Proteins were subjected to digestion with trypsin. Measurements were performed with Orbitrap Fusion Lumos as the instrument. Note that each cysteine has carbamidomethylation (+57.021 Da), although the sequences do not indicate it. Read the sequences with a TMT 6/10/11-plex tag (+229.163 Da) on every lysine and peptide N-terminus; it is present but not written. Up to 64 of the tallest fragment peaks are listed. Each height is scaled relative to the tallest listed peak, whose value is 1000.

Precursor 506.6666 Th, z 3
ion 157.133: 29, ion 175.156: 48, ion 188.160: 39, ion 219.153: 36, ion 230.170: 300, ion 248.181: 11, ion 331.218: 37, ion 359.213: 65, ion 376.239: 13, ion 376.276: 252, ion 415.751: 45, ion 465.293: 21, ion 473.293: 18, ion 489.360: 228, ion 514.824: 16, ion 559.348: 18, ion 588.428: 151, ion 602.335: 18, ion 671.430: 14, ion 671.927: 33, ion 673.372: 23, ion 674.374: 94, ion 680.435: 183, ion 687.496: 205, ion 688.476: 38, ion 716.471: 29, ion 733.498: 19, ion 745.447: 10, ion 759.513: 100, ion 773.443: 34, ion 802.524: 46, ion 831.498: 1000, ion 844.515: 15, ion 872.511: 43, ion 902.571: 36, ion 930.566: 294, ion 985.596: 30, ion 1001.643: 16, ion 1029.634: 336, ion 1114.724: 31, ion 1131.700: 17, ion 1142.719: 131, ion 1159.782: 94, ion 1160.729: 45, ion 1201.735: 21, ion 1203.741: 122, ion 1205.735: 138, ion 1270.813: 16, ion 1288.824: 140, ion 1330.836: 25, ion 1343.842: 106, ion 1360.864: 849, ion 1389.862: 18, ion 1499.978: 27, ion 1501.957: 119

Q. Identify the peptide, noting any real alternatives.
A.
* EKDVVIK: 99%

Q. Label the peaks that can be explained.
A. 230.170 is intact tag, 331.218 is a1, 359.213 is b1, 376.276 is y1, 473.293 is internal KD, 489.360 is y2, 588.428 is y3, 671.430 is internal KDVV, 687.496 is y4, 688.476 is a2, 716.471 is b2, 802.524 is y5, 831.498 is b3, 902.571 is a4, 930.566 is b4, 1001.643 is a5, 1029.634 is b5, 1114.724 is a6, 1142.719 is b6, 1159.782 is y6

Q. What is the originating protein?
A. Leucine-rich PPR motif-containing protein, mitochondrial (Lrpprc, Q6PB66), residues 775 to 781.

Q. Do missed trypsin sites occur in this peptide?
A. It contains 1, located after K2.

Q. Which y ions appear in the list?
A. y1, y2, y3, y4, y5 and y6.

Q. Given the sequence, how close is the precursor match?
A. Calc. m/z 506.6672, error -1.1 ppm.